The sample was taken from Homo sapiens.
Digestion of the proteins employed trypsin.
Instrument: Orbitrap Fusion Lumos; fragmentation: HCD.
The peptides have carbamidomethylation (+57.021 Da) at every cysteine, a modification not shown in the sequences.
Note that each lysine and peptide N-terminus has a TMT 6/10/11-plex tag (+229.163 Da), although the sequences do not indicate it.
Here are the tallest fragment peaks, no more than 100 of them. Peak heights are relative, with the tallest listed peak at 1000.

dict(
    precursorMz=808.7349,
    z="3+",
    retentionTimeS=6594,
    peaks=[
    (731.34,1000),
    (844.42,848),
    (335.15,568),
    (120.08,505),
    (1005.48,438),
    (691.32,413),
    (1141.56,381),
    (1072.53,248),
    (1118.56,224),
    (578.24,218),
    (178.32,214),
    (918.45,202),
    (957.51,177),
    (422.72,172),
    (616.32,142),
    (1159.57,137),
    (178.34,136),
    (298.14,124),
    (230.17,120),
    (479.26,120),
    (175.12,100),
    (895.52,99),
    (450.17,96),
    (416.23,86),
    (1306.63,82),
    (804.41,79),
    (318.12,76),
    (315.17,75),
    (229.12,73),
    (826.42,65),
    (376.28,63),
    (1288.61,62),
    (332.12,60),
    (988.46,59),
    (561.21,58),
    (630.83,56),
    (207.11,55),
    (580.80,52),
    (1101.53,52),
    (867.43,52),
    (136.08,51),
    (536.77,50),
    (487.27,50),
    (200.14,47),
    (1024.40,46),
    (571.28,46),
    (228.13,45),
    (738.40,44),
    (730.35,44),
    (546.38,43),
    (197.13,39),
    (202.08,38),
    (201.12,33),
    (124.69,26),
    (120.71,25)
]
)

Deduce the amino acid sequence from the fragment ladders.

Neutral precursor mass: 2423.183 Da, from m/z 808.7349 at charge 3+.

Stepping through the y ions from the C-terminus, beginning from water plus a proton (19.018):
y1 175.12: +156.10 = R
y2 335.15: +160.03 = C(+57.02)
y3 450.17: +115.02 = D
y4 578.24: +128.07 = Q
y5 691.32: +113.08 = L/I
y6 804.41: +113.09 = L/I
y7 918.45: +114.04 = N
y8 1005.48: +87.03 = S
y9 1118.56: +113.08 = L/I
Gap from the last y ion to MH+: 1305.63 = residues left unassigned

Reading from the N-terminal end, the b series starts at a proton (1.007):
b? 416.23: +415.22 = a gap that could be W, or A + D, or E + G, after taking off the terminal +229.16
b? 487.27: +71.04 = A
b? 616.32: +129.05 = E
b? 731.34: +115.02 = D
b? 844.42: +113.08 = L/I
b? 957.51: +113.09 = L/I
b? 1072.53: +115.02 = D
b? 1159.57: +87.04 = S
b? 1306.63: +147.06 = F

From these steps alone: [gap 415.22]AEDLLDSFLSNLLQDCR. L = Leu or Ile.

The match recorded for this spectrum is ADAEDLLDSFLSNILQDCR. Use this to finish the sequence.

- [+229.1629]-AD: calculated 415.227, observed 415.22
Calculated mass 2423.184 Da; observed 2423.183 Da.

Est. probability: 0.99
Annotation:
- y1, 175.12
- y2, 335.15
- y3, 450.17
- y4, 578.24
- y5, 691.32
- y6, 804.41
- y7, 918.45
- y8, 1005.48
- y9, 1118.56
- b2, 416.23
- b3, 487.27
- b4, 616.32
- b5, 731.34
- b6, 844.42
- b7, 957.51
- b8, 1072.53
- b9, 1159.57
- b10, 1306.63
- y2-17, 318.12
- y4-17, 561.21
- y8-17, 988.46
- y9-17, 1101.53
- b6-18, 826.42
- b9-18, 1141.56
- int(NI-28), 200.14
- int(LS), 201.12
- int(SN), 202.08
- int(NI), 228.13
- int(DL), 229.12
- int(LSN), 315.17
- F immonium, 120.08
- intact tag, 230.17